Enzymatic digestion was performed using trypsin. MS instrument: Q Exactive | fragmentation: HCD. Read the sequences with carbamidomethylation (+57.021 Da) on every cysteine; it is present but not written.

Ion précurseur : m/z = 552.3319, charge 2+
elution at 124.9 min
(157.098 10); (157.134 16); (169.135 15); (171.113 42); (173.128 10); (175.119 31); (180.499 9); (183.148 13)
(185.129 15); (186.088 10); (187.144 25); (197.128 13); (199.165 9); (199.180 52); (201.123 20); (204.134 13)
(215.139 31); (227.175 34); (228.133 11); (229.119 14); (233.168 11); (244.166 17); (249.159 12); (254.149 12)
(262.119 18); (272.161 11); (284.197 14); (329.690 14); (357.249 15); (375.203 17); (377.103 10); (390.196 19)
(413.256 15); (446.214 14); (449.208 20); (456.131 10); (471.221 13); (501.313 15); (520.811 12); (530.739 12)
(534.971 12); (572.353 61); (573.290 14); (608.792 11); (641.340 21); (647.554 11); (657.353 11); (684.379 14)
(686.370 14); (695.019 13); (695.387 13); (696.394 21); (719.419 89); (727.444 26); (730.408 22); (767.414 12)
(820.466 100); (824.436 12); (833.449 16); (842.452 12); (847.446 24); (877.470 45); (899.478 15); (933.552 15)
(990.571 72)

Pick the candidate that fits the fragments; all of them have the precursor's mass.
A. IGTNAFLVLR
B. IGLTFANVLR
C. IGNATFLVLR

B. Totals of matched b and y ions: 5 for A, 9 for B and 4 for C.

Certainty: 0.99
Ions assigned: 175.119 [y1], 501.313 [y4], 572.353 [y5], 719.419 [y6], 820.466 [y7], 933.552 [y8], 990.571 [y9], 171.113 [b2], 284.197 [b3], 254.149 [int. GLT-H2O], 272.161 [int. GLT]